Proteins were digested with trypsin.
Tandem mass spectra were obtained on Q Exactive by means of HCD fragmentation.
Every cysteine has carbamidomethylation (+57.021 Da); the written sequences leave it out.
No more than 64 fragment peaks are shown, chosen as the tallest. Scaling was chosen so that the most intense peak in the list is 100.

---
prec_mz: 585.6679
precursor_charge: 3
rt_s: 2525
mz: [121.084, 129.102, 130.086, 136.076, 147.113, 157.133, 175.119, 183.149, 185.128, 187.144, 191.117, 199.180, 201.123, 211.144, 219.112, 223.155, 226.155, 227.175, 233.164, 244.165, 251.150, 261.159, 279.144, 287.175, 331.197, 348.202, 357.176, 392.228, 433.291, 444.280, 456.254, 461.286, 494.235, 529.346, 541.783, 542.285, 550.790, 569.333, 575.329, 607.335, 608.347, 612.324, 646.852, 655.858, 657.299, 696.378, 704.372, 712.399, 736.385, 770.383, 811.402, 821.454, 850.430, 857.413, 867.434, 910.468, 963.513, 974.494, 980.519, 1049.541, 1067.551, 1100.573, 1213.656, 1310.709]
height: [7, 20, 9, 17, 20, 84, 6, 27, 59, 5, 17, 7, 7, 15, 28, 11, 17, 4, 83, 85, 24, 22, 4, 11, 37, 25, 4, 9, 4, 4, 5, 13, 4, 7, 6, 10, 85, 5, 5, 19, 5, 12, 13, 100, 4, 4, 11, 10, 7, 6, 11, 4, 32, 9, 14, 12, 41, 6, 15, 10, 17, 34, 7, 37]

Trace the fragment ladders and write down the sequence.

The precursor m/z of 585.6679 at charge 3+ translates to a neutral mass of 1753.982 Da.

y ladder from the C-terminus, baseline water + proton = 19.018:
y1 147.113: +128.095 = K
y2 244.165: +97.052 = P
y3 331.197: +87.032 = S
y4 444.280: +113.083 = L/I
y6 736.385: +292.105 = a gap that fits E + Y (order open)
y7 850.430: +114.045 = N
y8 963.513: +113.083 = L/I
y9 1100.573: +137.060 = H
y10 1213.656: +113.083 = L/I
y11 1310.709: +97.053 = P
Delta (MH+ - last y): 444.28 = a gap (residues unknown)

Sequence with mass gaps: [gap 444.28]PLHLN[gap 292.105]LSPK. I and L are not distinguished.

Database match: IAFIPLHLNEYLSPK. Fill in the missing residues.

IAFI accounts for the 444.28 gap (calc. 444.274).
EY accounts for the 292.105 gap (calc. 292.106).
Total: 1753.977 Da calculated, 1753.982 Da from the precursor.

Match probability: 99%
Annotated peaks: 129.102 = y1-H2O+, 130.086 = y1-NH3+, 136.076 = Imm-Y, 147.113 = y1+, 157.133 = a2+, 183.149 = internal IP-CO, 185.128 = b2+, 191.117 = internal AF-CO, 201.123 = internal LS, 211.144 = internal IP, 219.112 = internal AF, 223.155 = internal LH-CO, 226.155 = y2-H2O+, 233.164 = internal FI-CO, 244.165 = y2+, 251.150 = internal LH, 261.159 = internal FI, 331.197 = y3+, 348.202 = internal PLH, 357.176 = internal LNE, 444.280 = y4+, 461.286 = internal IPLH, 494.235 = internal HLNE, 541.783 = y9-H2O++, 550.790 = y9++, 575.329 = internal PLHLN, 646.852 = y11-H2O++, 655.858 = y11++, 704.372 = internal PLHLNE, 712.399 = y12++, 736.385 = y6+, 821.454 = y14++, 850.430 = y7+, 963.513 = y8+, 1100.573 = y9+, 1213.656 = y10+, 1310.709 = y11+